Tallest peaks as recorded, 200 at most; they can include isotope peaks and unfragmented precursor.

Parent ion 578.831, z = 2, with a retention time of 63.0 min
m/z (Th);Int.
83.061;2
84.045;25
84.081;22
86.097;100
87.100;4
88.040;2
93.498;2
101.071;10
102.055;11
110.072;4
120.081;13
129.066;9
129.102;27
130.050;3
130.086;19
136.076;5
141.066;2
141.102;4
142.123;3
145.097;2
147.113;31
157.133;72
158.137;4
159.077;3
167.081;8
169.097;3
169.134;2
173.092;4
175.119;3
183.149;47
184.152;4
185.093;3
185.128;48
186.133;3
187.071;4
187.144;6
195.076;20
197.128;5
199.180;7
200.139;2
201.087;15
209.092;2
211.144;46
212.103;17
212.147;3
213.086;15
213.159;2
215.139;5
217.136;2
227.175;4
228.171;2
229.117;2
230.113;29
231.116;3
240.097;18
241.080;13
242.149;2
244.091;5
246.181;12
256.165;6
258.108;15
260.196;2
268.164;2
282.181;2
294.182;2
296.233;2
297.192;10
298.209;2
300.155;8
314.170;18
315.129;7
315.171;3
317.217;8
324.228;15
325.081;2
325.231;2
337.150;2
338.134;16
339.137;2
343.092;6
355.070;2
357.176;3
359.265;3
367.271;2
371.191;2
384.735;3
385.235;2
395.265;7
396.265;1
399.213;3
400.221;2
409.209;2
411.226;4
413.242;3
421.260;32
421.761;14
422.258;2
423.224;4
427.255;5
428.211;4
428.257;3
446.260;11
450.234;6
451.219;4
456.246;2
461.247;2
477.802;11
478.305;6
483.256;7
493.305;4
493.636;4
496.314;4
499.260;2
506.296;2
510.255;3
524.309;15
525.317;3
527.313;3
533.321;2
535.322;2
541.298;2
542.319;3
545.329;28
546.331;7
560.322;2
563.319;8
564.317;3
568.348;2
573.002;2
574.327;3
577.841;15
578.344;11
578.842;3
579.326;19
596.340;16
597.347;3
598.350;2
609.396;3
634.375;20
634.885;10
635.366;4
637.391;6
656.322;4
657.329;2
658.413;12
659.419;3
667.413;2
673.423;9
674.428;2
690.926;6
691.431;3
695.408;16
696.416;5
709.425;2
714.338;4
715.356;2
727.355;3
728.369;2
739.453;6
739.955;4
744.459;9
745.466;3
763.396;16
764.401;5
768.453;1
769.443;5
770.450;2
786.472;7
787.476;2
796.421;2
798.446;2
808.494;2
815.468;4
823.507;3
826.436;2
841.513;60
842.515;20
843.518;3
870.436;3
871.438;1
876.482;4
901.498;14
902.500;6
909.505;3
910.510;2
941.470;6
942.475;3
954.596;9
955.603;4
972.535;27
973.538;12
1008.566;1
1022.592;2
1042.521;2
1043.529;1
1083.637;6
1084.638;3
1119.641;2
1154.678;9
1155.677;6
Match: ALADQIVEAVK [firm, 99%]
Mods: none; Elemental formula: C51H89N13O17; Bond coverage: 9 of 10; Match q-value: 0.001; Source protein: Hydroxylamine reductase (hcp, D8DUG0); Protein positions: 383-393; Protein's organism: Segatella baroniae; Termini: one end was not made by the enzyme; Order taken from the database: A1-L2
Fragment matches:
84.05  imm(E-H2O)
84.08  imm(K-NH3)
86.10  imm(L/I)
87.10  imm(L/I) iso1
88.04  imm(D)
101.07  imm(Q)
102.06  imm(E)
129.10  y1-H2O
130.09  y1-NH3
147.11  y1
157.13  a2
158.14  a2 iso1
185.13  b2
186.13  b2 iso1
228.17  a3
246.18  y2
256.17  b3
300.16  int LAD
315.13  int ADQ
317.22  y3
357.18  int DQI
371.19  b4
384.74  y7-H2O^2
385.24  y7-H2O^2 iso1
413.24  int IVEA
428.21  int LADQ
446.26  y4
456.25  int DQIV
527.31  y5-H2O
545.33  y5
546.33  y5 iso1
658.41  y6
659.42  y6 iso1
768.45  y7-H2O
769.44  y7-NH3
770.45  y7-NH3 iso1
786.47  y7
787.48  y7 iso1
901.50  y8
902.50  y8 iso1
972.54  y9
973.54  y9 iso1

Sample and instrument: Sample: Segatella baroniae B14. Protein extraction, SDS-PAGE, in-gel tryptic digest, STAGE tips; nano-LC (C18, 110 min gradient) on Q Exactive HF-X, label-free quantification with MaxQuant. Sample conditions: strain: B14; material: cells; medium: M2-B. Protein cleavage by trypsin. MS/MS fragmentation: HCD.